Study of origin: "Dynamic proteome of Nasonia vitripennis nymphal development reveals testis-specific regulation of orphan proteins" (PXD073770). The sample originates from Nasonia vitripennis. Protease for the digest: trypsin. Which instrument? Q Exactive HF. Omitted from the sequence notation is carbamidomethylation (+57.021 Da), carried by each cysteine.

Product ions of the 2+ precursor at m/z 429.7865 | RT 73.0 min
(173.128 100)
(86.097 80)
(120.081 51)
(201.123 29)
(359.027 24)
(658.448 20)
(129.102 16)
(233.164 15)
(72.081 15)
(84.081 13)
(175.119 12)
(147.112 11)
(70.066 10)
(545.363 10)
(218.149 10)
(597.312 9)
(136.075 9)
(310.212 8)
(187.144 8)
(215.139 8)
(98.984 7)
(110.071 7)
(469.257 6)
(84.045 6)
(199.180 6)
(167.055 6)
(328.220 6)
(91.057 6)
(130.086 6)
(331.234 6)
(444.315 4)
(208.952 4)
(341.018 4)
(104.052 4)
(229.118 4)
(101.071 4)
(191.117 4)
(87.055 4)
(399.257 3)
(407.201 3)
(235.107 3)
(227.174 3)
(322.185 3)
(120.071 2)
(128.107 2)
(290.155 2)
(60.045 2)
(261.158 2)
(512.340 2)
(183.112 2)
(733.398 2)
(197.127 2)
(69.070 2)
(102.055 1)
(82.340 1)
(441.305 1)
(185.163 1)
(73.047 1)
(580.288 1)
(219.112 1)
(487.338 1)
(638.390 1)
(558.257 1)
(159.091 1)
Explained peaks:
y1 +K	147.112
y2 +A	218.149
y3 +L	331.234
y4 +L	444.315
y5 +T	545.363
y6 +L	658.448
b2 +SI	201.123
y1-H2O	129.102
y1-NH3	130.086
b2-H2O	183.112
a1	60.045
a2	173.128
LT-CO internal	187.144
LT-H2O internal	197.127
IL-CO internal	199.180
LT internal	215.139
IL internal	227.174
ILT-H2O internal	310.212
ILT internal	328.220
TLLA internal	399.257
ILTL internal	441.305
imm K-NH3	84.081
imm L/I	86.097
Sequence: SILTLLAK (confidence 0.99)
Molecular formula: C40H75N9O11
Matched intensity: 59%
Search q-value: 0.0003
Source protein: Uncharacterized protein (A0A7M7GG30)
Position in protein: 185-192
Neutral mass: 857.558 Da
Residues whose order the peaks leave open: S1-I2